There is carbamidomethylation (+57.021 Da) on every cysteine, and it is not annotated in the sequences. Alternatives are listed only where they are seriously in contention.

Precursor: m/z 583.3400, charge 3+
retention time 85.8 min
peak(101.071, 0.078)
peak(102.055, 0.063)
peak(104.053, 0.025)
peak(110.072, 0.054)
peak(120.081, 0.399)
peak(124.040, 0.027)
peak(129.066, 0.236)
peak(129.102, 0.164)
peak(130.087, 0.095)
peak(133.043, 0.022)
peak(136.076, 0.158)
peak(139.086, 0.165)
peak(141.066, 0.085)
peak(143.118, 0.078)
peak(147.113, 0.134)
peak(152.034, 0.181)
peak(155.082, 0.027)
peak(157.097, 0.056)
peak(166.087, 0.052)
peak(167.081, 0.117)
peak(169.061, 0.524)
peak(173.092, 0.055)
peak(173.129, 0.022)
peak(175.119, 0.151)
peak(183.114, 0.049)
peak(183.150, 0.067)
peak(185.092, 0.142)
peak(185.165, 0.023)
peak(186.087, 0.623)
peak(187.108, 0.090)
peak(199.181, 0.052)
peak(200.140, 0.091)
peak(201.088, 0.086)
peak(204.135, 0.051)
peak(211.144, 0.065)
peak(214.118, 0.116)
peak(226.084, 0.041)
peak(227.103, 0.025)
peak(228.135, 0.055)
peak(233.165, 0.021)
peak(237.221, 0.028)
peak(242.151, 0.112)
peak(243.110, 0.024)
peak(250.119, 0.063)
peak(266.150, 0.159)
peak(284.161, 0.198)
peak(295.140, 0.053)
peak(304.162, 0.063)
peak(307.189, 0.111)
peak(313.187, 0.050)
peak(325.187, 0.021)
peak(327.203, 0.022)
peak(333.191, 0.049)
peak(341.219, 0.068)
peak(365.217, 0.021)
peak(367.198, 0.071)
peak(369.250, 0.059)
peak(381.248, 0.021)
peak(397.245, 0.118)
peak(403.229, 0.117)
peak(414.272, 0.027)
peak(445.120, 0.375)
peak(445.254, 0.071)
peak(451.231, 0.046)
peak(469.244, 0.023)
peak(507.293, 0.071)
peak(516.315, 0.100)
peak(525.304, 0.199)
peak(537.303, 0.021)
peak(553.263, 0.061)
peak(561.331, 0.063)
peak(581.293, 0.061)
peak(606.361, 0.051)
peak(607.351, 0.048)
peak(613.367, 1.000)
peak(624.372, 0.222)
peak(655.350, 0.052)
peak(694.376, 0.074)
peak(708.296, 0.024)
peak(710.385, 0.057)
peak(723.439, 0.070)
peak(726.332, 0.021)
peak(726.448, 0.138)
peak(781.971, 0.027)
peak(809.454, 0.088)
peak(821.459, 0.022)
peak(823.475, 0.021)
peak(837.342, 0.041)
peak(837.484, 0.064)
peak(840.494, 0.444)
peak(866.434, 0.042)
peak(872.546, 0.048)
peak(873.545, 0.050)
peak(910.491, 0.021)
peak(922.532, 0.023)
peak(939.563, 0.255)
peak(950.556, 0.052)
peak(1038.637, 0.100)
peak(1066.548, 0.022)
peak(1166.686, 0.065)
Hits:
#1 GQPSVLQVVNLPIVER - 0.99
Modifications: none; Elemental formula: C78H134N22O23; Calculated mass: 1746.9992 Da; Error: -0.6 ppm; Neutral mass: 1746.998 Da
What each peak is: 101.071 [imm(Q)], 102.055 [imm(E)], 169.061 [b2-NH3], 175.119 [y1], 186.087 [b2], 266.150 [int. PSV-H2O], 284.161 [int. PSV], 304.162 [y2], 307.189 [y5++], 313.187 [int. VVN], 325.187 [int. NLP], 327.203 [int. QVV], 341.219 [int. VLQ], 397.245 [int. PSVL], 403.229 [y3], 451.231 [b5-H2O], 469.244 [b5], 516.315 [y4], 525.304 [int. PSVLQ], 613.367 [y5], 624.372 [int. PSVLQV], 710.385 [b7], 726.448 [y6], 781.971 [y14++], 809.454 [b8], 823.475 [y7-NH3], 837.484 [y15-NH3++], 840.494 [y7], 922.532 [y8-NH3], 939.563 [y8], 1038.637 [y9], 1166.686 [y10]

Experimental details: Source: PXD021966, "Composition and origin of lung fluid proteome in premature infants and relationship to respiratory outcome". The biological source of the sample is Homo sapiens. Sample conditions: material: blood plasma; clinical group: intubated premature infant with lung injury. Proteolytic enzyme: trypsin. Instrument = Q Exactive; fragmentation = HCD.